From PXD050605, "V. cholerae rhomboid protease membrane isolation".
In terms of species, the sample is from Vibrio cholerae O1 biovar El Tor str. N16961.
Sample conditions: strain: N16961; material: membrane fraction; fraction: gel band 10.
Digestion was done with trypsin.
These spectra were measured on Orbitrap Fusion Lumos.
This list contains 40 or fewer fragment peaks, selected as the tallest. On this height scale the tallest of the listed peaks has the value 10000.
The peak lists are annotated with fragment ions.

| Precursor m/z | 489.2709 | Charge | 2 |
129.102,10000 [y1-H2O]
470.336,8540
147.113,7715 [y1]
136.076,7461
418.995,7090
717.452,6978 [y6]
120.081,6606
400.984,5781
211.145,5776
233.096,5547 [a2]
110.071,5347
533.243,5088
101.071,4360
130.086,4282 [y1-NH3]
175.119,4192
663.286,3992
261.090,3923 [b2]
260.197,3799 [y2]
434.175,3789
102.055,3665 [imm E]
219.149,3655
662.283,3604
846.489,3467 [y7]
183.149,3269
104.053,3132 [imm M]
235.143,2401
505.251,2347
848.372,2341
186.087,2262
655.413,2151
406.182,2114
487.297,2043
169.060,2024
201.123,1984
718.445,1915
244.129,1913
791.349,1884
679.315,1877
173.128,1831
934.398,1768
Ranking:
  METIDKIK	99%
PTMs: none
Precursor error: +0.9 ppm
Matched intensity: 32%
Bonds covered: 4 of 7
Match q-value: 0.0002
Measured neutral mass: 976.527 Da
Order not fixed by the main ion series: T3-K6